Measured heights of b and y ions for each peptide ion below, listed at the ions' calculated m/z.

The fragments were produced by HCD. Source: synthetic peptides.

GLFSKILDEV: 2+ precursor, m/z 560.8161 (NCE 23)
118.086: 27.00% y1
171.113: 38.99% b2
247.129: 9.00% y2
318.181: 15.00% b3
362.156: 22.00% y3
405.213: 7.00% b4
437.755: 2.00% b8++
475.240: 6.00% y4
475.763: 50.00% y8++
502.277: 12.00% b9++
532.305: 2.00% y9++
533.308: 5.00% b5
588.324: 5.00% y5
646.392: 14.00% b6
716.419: 13.00% y6
759.476: 40.99% b7
803.451: 58.01% y7
874.503: 30.00% b8
950.519: 100.00% y8
1003.546: 52.00% b9

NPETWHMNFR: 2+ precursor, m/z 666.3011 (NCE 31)
175.119: 18.99% y1
212.103: 25.00% b2
322.187: 7.00% y2
341.146: 20.00% b3
352.668: 14.00% y5++
436.230: 15.00% y3
442.193: 11.00% b4
445.708: 7.00% y6++
496.232: 15.00% y7++
560.753: 16.00% y8++
567.271: 42.99% y4
609.280: 74.02% y9++
628.273: 22.00% b5
704.330: 81.01% y5
765.331: 4.00% b6
890.409: 60.01% y6
896.372: 2.00% b7
991.457: 100.00% y7
1120.499: 28.00% y8

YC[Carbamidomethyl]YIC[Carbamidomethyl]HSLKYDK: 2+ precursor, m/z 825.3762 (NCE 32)
147.113: 22.00% y1
262.140: 42.99% y2
324.101: 100.00% b2
425.203: 52.00% y3
487.165: 37.99% b3
553.298: 32.01% y4
663.829: 16.00% y10++
666.382: 15.00% y5
694.810: 11.00% b10++
743.844: 33.01% y11++
752.323: 22.00% b11++
753.414: 30.00% y6
890.473: 33.01% y7
897.338: 15.00% b6
984.370: 18.99% b7
1050.504: 60.99% y8
1097.454: 10.00% b8
1163.588: 37.01% y9
1225.549: 14.00% b9
1326.651: 54.00% y10
1503.640: 9.00% b11

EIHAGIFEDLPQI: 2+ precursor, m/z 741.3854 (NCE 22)
132.102: 1.00% y1
243.134: 1.00% b2
260.160: 4.00% y2
357.213: 100.00% y3
380.193: 1.00% b3
470.297: 3.00% y4
506.740: 2.00% b9++
563.282: 3.00% b10++
611.809: 5.00% b11++
620.322: 3.00% y11++
621.336: 4.00% b6
675.838: 17.00% b12++
768.404: 2.00% b7
861.435: 1.00% y7
897.446: 3.00% b8
1012.473: 9.00% b9
1125.557: 72.02% b10
1222.610: 2.00% b11
1350.669: 1.00% b12

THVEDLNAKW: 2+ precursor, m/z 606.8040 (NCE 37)
205.097: 10.00% y1
239.114: 100.00% b2
333.192: 23.00% y2
338.182: 37.99% b3
348.172: 2.00% b6++
404.229: 6.00% y3
405.193: 1.00% b7++
467.225: 10.00% b4
518.272: 4.00% y4
556.280: 5.00% y9++
582.252: 33.01% b5
631.356: 3.00% y5
695.336: 20.00% b6
809.379: 18.99% b7
875.426: 5.00% y7
880.416: 11.00% b8
974.494: 8.00% y8

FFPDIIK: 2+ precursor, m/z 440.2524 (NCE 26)
147.113: 2.00% y1
260.197: 5.00% y2
293.184: 12.00% y5++
295.144: 10.00% b2
366.718: 2.00% y6++
373.281: 6.00% y3
488.308: 3.00% y4
585.361: 100.00% y5
732.429: 6.00% y6

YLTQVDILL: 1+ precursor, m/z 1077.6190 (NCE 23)
506.261: 11.00% b4
572.365: 4.00% y5
605.329: 29.00% b5
700.424: 5.00% y6
720.356: 43.99% b6
801.472: 8.00% y7
833.440: 100.00% b7
946.524: 75.00% b8

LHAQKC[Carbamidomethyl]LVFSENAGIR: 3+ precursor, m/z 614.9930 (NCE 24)
175.119: 7.69% y1
251.150: 61.52% b2
322.187: 11.54% b3
345.224: 7.69% y3
369.689: 7.69% b6++
416.262: 11.54% y4
426.231: 34.62% b7++
447.227: 15.38% y8++
450.246: 11.54% b4
475.766: 65.38% b8++
530.305: 23.07% y5
549.300: 26.93% b9++
578.341: 3.85% b5
592.816: 7.69% b10++
657.337: 3.85% b11++
659.347: 26.93% y6
697.366: 7.69% y12++
746.379: 65.38% y7
761.396: 7.69% y13++
796.914: 73.10% y14++
851.456: 7.69% b7
893.448: 100.00% y8
950.524: 15.38% b8
992.516: 19.23% y9

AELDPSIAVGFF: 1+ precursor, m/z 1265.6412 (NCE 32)
201.087: 54.98% b2
313.155: 14.00% y2
314.171: 25.00% b3
370.176: 10.00% y3
429.198: 79.98% b4
469.245: 8.00% y4
613.283: 56.01% b6
726.367: 89.01% b7
797.404: 100.00% b8
837.451: 29.00% y8
896.472: 33.01% b9
953.494: 13.00% b10

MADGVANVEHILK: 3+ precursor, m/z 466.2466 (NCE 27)
147.113: 30.00% y1
203.085: 54.00% b2
255.674: 2.00% y4++
260.197: 21.00% y2
318.112: 9.00% b3
369.729: 4.00% y6++
373.281: 11.00% y3
375.133: 3.00% b4
426.751: 11.00% y7++
462.269: 37.01% y8++
474.202: 10.00% b5
510.340: 25.00% y4
511.803: 11.00% y9++
512.729: 2.00% b10++
540.314: 41.99% y10++
545.239: 2.00% b6
597.828: 89.99% y11++
633.346: 100.00% y12++
639.382: 52.00% y5
659.282: 4.00% b7
738.451: 30.00% y6
852.494: 54.00% y7
923.531: 93.02% y8
1079.621: 4.00% y10

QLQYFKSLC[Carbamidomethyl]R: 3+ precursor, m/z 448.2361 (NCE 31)
175.119: 14.00% y1
242.150: 8.00% b2
332.184: 15.00% y5++
335.150: 14.00% y2
405.718: 14.00% y6++
448.234: 30.00% y3
487.250: 17.00% y7++
535.266: 100.00% y4
551.279: 6.00% y8++
607.821: 2.00% y9++
663.361: 46.00% y5
810.429: 21.00% y6
973.492: 8.00% y7

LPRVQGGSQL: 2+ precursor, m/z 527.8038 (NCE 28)
132.102: 35.01% y1
211.144: 7.00% b2
260.160: 25.00% y2
297.690: 2.00% b5++
326.200: 4.00% b6++
347.193: 7.00% y3
354.711: 11.00% b7++
367.245: 16.00% b3
398.227: 40.99% b8++
404.214: 3.00% y4
461.235: 11.00% y5
462.257: 85.99% b9++
466.314: 20.00% b4
471.262: 37.99% y9++
589.294: 3.00% y6
594.372: 79.98% b5
651.394: 27.00% b6
688.362: 3.00% y7
708.415: 77.00% b7
795.447: 100.00% b8
844.464: 11.00% y8
923.506: 66.99% b9
941.516: 26.00% y9

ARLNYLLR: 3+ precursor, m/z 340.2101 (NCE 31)
175.119: 56.01% y1
228.146: 18.01% b2
288.203: 100.00% y2
341.230: 7.00% b3
401.287: 39.99% y3
455.272: 62.99% b4
564.350: 8.00% y4
618.336: 15.00% b5